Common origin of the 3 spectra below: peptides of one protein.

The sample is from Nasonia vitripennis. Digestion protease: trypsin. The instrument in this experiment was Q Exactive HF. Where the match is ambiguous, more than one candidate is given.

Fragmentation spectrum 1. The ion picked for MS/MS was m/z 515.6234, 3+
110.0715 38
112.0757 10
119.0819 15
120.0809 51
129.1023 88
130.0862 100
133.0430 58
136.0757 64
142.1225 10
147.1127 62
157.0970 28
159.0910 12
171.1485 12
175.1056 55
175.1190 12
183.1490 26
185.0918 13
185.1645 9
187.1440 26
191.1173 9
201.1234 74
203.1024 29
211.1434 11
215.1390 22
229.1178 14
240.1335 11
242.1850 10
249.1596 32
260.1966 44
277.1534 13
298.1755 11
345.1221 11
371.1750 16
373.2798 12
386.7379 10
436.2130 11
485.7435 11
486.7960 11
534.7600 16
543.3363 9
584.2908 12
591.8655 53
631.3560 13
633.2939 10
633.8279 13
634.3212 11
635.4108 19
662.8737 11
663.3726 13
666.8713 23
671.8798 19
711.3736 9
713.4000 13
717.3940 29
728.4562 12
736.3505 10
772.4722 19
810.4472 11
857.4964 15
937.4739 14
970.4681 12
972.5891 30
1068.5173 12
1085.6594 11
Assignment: TTC[+57.0215]PLSLHYVILK
Conf.: 0.99
Fragment matches: 147.1127 y1, 260.1966 y2, 373.2798 y3, 187.1440 y3^2+, 635.4108 y5, 772.4722 y6, 386.7379 y6^2+, 972.5891 y8, 486.7960 y8^2+, 543.3363 y9^2+, 591.8655 y10^2+, 671.8798 y11^2+, 203.1024 b2, 129.1023 y1-H2O, 130.0862 y1-NH3, 242.1850 y2-H2O, 662.8737 y11-H2O^2+, 663.3726 y11-NH3^2+, 713.4000 y12-H2O^2+, 185.0918 b2-H2O, 345.1221 b3-H2O, 175.1056 a2, 183.1490 internal PL-CO, 201.1234 internal LS, 211.1434 internal PL, 298.1755 internal PLS, 371.1750 internal C[+57.0215]PL, 110.0715 imm(H), 133.0430 imm(C(cam)), 136.0757 imm(Y)

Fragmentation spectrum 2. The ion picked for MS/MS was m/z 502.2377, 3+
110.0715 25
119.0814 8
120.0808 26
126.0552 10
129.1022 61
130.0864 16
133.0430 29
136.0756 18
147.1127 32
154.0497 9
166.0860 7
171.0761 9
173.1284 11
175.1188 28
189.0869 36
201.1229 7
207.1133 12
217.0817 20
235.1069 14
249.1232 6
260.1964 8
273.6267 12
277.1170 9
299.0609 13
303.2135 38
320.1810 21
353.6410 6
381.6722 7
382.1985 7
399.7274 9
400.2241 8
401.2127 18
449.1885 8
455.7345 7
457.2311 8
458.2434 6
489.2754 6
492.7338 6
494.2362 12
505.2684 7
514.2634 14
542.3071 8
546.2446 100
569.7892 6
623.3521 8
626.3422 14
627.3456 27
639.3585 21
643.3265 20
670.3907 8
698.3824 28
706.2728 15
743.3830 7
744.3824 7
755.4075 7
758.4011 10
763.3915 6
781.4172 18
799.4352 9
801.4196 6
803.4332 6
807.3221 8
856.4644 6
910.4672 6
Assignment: LRDELATC[+57.0215]PNC[+57.0215]R
Conf.: 0.99
Fragment matches: 175.1188 y1, 449.1885 y3, 546.2446 y4, 273.6267 y4^2+, 706.2728 y5, 353.6410 y5^2+, 807.3221 y6, 514.2634 b4, 627.3456 b5, 698.3824 b6, 799.4352 b7, 400.2241 b7^2+, 249.1232 b4-NH3^2+, 781.4172 b7-H2O, 670.3907 a6, 133.0430 imm(C(cam))

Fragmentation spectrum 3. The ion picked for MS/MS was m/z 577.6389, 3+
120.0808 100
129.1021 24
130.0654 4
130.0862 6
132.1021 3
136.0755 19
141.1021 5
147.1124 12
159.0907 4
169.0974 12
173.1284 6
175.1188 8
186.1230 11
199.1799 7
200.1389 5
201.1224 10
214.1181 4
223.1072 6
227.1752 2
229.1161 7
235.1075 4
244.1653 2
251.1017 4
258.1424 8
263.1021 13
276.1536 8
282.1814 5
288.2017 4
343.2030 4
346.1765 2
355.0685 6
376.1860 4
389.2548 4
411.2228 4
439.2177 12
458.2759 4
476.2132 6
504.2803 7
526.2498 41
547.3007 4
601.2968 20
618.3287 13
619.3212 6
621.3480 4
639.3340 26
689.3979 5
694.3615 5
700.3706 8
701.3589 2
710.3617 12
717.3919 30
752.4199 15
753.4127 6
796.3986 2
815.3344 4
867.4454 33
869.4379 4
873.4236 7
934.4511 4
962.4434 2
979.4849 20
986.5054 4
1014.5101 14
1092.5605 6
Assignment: KLFDNVFDLLSYEK
Conf.: 0.99
Fragment matches: 147.1124 y1, 276.1536 y2, 439.2177 y3, 526.2498 y4, 639.3340 y5, 752.4199 y6, 867.4454 y7, 1014.5101 y8, 389.2548 b3, 504.2803 b4, 618.3287 b5, 717.3919 b6, 979.4849 b8, 1092.5605 b9, 129.1021 y1-H2O, 130.0862 y1-NH3, 258.1424 y2-H2O, 186.1230 b3-H2O^2+, 601.2968 b5-NH3, 700.3706 b6-NH3, 689.3979 a6, 173.1284 internal LS-CO, 199.1799 internal LL-CO, 201.1224 internal LS, 214.1181 internal NV, 223.1072 internal SY-CO, 227.1752 internal LL, 229.1161 internal DL, 235.1075 internal FD-CO, 251.1017 internal SY, 263.1021 internal FD, 376.1860 internal LFD, 476.2132 internal FDNV, 120.0808 imm(F), 136.0755 imm(Y)

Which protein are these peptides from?
RING-type domain-containing protein (100123136, A0A7M7GBP8).

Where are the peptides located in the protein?
LRDELATCPNCR (127-138), KLFDNVFDLLSYEK (239-252), TTCPLSLHYVILK (317-329).

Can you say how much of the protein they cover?
10%, that is 39 of 386 residues.